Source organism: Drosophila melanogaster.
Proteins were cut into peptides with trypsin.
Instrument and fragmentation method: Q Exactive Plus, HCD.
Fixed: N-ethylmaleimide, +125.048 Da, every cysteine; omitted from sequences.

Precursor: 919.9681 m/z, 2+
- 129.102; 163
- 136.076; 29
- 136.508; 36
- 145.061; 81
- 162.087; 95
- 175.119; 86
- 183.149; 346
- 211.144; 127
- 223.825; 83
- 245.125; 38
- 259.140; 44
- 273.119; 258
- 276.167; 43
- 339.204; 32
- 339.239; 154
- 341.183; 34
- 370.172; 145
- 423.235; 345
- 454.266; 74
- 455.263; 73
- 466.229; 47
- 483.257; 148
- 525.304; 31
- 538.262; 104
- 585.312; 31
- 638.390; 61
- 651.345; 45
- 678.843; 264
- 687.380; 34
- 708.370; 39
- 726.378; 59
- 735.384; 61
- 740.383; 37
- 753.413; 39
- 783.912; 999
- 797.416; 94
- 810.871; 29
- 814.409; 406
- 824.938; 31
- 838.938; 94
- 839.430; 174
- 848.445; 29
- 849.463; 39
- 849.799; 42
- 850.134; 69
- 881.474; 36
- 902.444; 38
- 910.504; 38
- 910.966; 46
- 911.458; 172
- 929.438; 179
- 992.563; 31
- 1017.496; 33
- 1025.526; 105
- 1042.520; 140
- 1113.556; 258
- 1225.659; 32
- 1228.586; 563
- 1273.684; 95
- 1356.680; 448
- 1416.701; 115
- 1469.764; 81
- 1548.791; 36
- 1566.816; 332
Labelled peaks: 783.912 y13++; 1228.586 y10; 1356.680 y11; 814.409 y6; 183.149 internal PI-CO; 423.235 y3; 1566.816 y13; 678.843 y11++; 273.119 b3; 1113.556 y9; 929.438 y7; 839.430 y14-NH3++; 911.458 p-NH3++; 339.239 internal PIK; 483.257 b5; 370.172 b4; 1042.520 y8; 211.144 internal PI; 1416.701 b13; 1025.526 b10; 538.262 y4; 838.938 y14-H2O++; 797.416 b8; 175.119 y1; 1469.764 y12; 145.061 b2; 454.266 internal PIKD; 455.263 a5; 735.384 y12++; 638.390 internal PIKDAL; 726.378 b7; 466.229 b5-NH3; 910.966 p-H2O++; 651.345 y5; 259.140 y2-NH3; 276.167 y2; 708.370 b7-H2O; 910.504 b9; 245.125 a3; 339.204 internal QPI; 525.304 internal PIKDA; 136.076 imm. Y
Peptide: SGQPIKDALDYIDFTR (99%)
Mods: none; Chemical formula: C82H127N21O27; Calculated mass: 1837.9210 Da; Matched intensity: 86%; Bond coverage: 14 of 15; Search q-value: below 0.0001; Residues whose order the peaks leave open: S1-G2